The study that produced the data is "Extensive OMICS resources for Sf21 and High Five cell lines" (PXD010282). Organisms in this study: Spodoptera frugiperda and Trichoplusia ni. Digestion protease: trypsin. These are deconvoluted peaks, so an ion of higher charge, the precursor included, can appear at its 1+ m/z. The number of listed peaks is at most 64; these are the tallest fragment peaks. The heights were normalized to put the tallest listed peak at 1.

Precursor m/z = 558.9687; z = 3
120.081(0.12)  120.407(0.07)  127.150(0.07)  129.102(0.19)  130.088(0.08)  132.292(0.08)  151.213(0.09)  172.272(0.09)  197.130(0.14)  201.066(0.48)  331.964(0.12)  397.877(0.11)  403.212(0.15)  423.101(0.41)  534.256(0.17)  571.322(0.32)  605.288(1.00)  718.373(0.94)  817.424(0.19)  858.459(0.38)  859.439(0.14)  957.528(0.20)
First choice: IKEDTTGLVLAMPMR
ID confidence: probable
Modified residues: none | Elemental formula: C72H127N19O22S2 | Monoisotopic mass: 1673.8844 Da | Share of listed intensity explained: 57% | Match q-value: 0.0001 | Order not fixed by the main ion series: I1-L8, P13-R15
Assignments:
120.081(0.12)[?]  120.407(0.07)[?]  127.150(0.07)[?]  129.102(0.19)[?]  130.088(0.08)[?]  132.292(0.08)[?]  151.213(0.09)[?]  172.272(0.09)[?]  197.130(0.14)[?]  201.066(0.48)[?]  331.964(0.12)[?]  397.877(0.11)[?]  403.212(0.15)[y3]  423.101(0.41)[?]  534.256(0.17)[y4]  571.322(0.32)[b11^2]  605.288(1.00)[y5]  718.373(0.94)[y6]  817.424(0.19)[?]  858.459(0.38)[b8]  859.439(0.14)[?]  957.528(0.20)[b9]